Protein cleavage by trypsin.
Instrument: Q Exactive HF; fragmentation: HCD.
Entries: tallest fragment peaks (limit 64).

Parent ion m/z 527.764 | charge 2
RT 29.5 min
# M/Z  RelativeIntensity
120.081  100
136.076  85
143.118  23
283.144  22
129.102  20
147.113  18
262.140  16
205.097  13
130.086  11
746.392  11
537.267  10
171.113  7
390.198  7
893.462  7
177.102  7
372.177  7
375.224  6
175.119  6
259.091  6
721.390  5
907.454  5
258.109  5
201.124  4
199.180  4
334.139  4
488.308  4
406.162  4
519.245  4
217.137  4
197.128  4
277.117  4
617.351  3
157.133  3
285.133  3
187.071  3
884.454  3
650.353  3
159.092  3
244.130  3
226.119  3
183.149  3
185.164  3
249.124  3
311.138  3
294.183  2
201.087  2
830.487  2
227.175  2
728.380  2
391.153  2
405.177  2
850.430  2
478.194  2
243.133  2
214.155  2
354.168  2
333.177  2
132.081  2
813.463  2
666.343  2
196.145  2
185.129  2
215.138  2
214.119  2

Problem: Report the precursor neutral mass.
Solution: Applying (m/z − 1.00728) × 2 yields 1053.513 Da.

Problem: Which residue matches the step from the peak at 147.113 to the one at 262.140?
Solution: The residue mass of aspartate (D) is 115.027, which matches the gap of 115.027.

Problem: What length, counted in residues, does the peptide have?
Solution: Length: 10 residues.

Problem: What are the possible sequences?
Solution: {"FGEAIFGADK": "very strong"}

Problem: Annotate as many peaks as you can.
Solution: 147.113 = y1, 262.140 = y2, 333.177 = y3, 390.198 = y4, 537.267 = y5, 650.353 = y6, 721.390 = y7, 850.430 = y8, 907.454 = y9, 205.097 = b2, 334.139 = b3, 405.177 = b4, 129.102 = y1-18, 130.086 = y1-17, 244.130 = y2-18, 177.102 = a2, 157.133 = int(AI-28), 185.129 = int(AI), 187.071 = int(GE), 201.087 = int(EA), 258.109 = int(GEA), 120.081 = immonium F